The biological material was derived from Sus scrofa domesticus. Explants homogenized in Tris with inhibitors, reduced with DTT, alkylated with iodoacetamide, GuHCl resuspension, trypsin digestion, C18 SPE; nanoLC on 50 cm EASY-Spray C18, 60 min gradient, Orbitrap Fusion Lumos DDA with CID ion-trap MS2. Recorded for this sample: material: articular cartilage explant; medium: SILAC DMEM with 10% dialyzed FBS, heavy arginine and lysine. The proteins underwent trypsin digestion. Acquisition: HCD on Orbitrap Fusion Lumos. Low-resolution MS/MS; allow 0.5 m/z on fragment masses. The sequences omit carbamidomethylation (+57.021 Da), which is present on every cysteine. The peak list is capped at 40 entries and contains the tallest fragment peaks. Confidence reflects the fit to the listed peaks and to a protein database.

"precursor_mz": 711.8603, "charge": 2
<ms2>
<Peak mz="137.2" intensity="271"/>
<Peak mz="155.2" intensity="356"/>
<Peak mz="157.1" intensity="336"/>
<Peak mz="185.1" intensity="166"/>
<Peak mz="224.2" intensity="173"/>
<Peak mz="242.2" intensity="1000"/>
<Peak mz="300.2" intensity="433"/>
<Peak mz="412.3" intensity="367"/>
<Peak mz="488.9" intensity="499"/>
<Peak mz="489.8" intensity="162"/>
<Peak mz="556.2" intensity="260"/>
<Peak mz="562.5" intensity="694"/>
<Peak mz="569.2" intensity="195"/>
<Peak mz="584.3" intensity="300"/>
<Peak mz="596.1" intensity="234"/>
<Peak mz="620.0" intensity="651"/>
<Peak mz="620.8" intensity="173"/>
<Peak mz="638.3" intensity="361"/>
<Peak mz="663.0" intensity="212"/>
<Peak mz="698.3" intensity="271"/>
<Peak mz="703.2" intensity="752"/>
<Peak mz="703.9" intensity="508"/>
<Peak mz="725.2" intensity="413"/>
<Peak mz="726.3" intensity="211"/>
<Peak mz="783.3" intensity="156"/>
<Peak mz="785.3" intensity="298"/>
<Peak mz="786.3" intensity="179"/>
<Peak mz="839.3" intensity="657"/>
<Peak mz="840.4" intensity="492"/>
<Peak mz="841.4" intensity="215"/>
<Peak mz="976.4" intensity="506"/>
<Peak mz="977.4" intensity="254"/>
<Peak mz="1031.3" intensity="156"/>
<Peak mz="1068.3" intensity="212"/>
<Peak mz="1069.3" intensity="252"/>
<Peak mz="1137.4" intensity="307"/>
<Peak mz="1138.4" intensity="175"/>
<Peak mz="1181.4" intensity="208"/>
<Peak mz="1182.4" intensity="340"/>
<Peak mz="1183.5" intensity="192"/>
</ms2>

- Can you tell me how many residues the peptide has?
  13 residues long.

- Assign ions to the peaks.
  155.2 y1, 242.2 y2, 412.3 y4, 638.3 y6, 725.2 y7, 839.3 y8, 976.4 y9, 488.9 y9^2, 562.5 y10^2, 620.0 y11^2, 185.1 b2, 300.2 b3, 584.3 b5, 698.3 b6, 785.3 b7, 1068.3 b10, 1181.4 b11, 137.2 y1-H2O, 224.2 y2-H2O, 157.1 a2, 556.2 a5, 703.2 parent-H2O^2, 726.3 y7 iso1, 786.3 b7 iso1, 977.4 y9 iso1

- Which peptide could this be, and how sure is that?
  ALDFHNSPEGISK(+8.01) [99%]

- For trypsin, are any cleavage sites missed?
  Zero missed sites.

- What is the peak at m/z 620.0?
  m/z 620.0: y11^2, the last 11 residues (DFHNSPEGISK), charge 2+.

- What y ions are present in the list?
  y1, y2, y4, y6, y7, y8, y9, y10 and y11.

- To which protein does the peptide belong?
  Collagen type XI alpha 1 chain (COL11A1, A0A4X1TLK2), residues 44 to 56 (not unique: other genes encoding it, 11).